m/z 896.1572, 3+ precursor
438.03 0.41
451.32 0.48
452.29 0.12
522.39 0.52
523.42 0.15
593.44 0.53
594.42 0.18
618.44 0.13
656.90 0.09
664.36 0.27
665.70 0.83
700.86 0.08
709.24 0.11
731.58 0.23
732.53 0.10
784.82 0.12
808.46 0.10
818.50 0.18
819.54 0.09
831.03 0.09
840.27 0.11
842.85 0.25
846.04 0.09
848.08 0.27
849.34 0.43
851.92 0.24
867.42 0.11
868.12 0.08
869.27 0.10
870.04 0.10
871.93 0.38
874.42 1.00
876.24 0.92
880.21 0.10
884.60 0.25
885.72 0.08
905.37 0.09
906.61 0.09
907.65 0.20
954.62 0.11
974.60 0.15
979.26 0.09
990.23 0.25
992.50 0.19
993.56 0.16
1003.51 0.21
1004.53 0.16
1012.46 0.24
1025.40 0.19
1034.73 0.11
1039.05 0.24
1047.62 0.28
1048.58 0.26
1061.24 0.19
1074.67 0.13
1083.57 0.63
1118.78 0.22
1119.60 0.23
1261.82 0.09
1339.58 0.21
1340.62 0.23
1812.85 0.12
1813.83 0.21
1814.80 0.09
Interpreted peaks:
y6++: 438.03
y1+: 451.32
y1+ isotope: 452.29
y2+: 522.39
y2+ isotope: 523.42
y3+: 593.44
y3+ isotope: 594.42
b3+: 618.44
y4+: 664.36
y10++: 665.70
b4+: 731.58
b4+ isotope: 732.53
b5+: 818.50
b5+ isotope: 819.54
y13++: 848.08
y6+: 874.42
b7-H2O+: 974.60
b7+: 992.50
b17++: 1047.62
b19++: 1118.78
b14+: 1812.85
Top hit: [+304.2071]-TLVLSSSPTS[+79.9663]PTQEPLAAAK[+304.2071]
Estimated confidence: more likely than not, 65%
Not ruled out: [+304.2071]-TLVLSSSPT[+79.9663]SPTQEPLAAAK[+304.2071] - less likely, 15%; [+304.2071]-TLVLSSS[+79.9663]PTSPTQEPLAAAK[+304.2071] - less likely, 15%
These differ only in where the modification sits.
Protein: Rab-3A-interacting protein (Rab3ip, Q68EF0)
Position in protein: 209-228
Protein's organism: Mus musculus

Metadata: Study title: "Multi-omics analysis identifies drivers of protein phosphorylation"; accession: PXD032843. The sample originates from Mus musculus. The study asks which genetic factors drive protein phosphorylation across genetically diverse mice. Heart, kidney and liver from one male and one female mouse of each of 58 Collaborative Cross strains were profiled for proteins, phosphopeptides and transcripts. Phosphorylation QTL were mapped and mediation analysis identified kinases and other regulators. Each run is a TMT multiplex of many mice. The sample: strain: Collaborative Cross strains (mixed in multiplex); material: kidney; treatment: fasted 6 hours; extract: Fe-NTA phosphopeptide enrichment; multiplexed samples: male and female mice of 58 Collaborative Cross strains plus pooled reference. Protease: Lys-C. Frag. method: CID. Fragment masses are of low resolution, good to about 0.5 m/z.